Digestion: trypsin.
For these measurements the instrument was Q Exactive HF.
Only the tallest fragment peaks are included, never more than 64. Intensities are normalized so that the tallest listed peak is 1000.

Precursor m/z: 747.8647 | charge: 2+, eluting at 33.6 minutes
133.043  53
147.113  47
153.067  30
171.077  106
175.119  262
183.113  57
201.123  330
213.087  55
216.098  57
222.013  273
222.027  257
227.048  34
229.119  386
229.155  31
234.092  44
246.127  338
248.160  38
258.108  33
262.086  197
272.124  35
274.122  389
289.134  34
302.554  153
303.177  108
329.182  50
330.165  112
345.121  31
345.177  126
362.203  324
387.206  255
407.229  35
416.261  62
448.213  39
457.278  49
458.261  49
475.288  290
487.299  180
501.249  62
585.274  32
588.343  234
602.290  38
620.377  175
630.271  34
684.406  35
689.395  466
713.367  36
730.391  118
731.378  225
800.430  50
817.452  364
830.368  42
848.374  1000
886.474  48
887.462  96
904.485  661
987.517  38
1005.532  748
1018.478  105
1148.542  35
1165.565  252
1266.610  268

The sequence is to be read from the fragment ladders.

With m/z 747.8647 and charge 2+, the precursor has a neutral mass of 1493.715 Da.

y ions, from the C-terminus, starting at water plus a proton (19.018):
y1 175.119: +156.101 = R
y2 303.177: +128.058 = Q
y3 416.261: +113.084 = L/I
y4 487.299: +71.038 = A
y5 588.343: +101.044 = T
y6 689.395: +101.052 = T
y7 817.452: +128.057 = Q
y8 904.485: +87.033 = S
y9 1005.532: +101.047 = T
y10 1165.565: +160.033 = C(+57.02)
y11 1266.610: +101.045 = T
Difference between MH+ and the last y ion: 228.11 = a gap that may be D + L/I, or E + V, or M + P (this step gives no order)

b series, N-terminal end first, starting from the mass of a proton (1.007):
b2 229.119: +228.112 = a gap that may be D + L/I, or E + V, or M + P (this step gives no order)
b3 330.165: +101.046 = T

Partial sequence: <gap 228.112>TC(+57.02)TSQTTALQR. Any L could be I.

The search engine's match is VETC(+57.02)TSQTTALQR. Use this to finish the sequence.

The gap of 228.112 is VE, calculated 228.111.
Peptide mass: 1493.714 Da (calculated).

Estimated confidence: secure
Assignments: 133.043: C(cam) immonium, 175.119: y1, 201.123: a2, 216.098: int SQ, 229.119: b2, 234.092: int TC(+57.02)-CO, 262.086: int TC(+57.02), 303.177: y2, 330.165: b3, 416.261: y3, 487.299: y4, 588.343: y5, 689.395: y6, 800.430: y7-NH3, 817.452: y7, 886.474: y8-H2O, 887.462: y8-NH3, 904.485: y8, 987.517: y9-H2O, 1005.532: y9, 1148.542: y10-NH3, 1165.565: y10, 1266.610: y11